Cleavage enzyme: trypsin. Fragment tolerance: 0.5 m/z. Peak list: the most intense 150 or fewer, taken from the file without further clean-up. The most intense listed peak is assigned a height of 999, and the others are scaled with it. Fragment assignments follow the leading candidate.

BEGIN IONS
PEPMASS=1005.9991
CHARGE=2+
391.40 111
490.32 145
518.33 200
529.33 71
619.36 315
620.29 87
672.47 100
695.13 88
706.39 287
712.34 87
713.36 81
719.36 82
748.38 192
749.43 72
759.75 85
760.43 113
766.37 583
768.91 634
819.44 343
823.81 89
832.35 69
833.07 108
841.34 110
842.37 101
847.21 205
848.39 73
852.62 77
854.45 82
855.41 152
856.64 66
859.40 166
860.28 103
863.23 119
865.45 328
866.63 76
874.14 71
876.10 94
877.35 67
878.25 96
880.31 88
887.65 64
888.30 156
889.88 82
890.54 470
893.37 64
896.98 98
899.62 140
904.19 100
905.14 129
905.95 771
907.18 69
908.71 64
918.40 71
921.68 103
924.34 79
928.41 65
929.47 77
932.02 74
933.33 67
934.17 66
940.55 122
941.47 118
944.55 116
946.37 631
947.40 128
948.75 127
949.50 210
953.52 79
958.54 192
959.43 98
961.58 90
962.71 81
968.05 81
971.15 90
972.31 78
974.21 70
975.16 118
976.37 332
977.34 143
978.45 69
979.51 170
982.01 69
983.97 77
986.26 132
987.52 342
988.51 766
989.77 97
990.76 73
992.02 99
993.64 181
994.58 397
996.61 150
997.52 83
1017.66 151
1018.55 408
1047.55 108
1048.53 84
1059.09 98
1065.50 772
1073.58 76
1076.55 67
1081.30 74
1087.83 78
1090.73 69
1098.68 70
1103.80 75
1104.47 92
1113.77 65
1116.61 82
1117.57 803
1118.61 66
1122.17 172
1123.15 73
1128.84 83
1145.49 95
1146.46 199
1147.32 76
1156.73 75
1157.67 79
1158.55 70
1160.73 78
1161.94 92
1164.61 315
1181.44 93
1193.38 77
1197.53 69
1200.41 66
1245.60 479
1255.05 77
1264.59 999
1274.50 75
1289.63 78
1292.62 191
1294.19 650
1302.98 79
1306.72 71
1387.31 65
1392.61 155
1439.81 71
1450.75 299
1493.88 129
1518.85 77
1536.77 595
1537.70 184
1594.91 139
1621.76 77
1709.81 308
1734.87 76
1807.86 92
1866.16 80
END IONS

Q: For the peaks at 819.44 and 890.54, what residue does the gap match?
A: The peaks are 71.10 apart, matching alanine (A) with residue mass 71.04.

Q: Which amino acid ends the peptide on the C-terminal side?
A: Lysine, written K.

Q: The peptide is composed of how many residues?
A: The peptide is 18 residues long.

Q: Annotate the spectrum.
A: 490.32 y4, 619.36 y5, 706.39 y6, 819.44 y7, 890.54 y8, 1018.55 y9, 1117.57 y10, 1264.59 y11, 1450.75 y12, 1594.91 y14, 905.95 y16^2+, 1392.61 b13, 877.35 b8-17, 976.37 b9-17, 1104.47 b10-17, 719.36 a7, 620.29 y5 isotope, 977.34 b9-17 isotope, 1118.61 y10 isotope

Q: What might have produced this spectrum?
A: NSTNGSWFVQALSEVLMK - 0.99

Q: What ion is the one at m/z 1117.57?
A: Ion: y10. m/z: 1117.57. Corresponds to the last 10 residues (VQALSEVLMK), charge 1+.

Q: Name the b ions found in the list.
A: b13.

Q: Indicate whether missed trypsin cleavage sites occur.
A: It has none.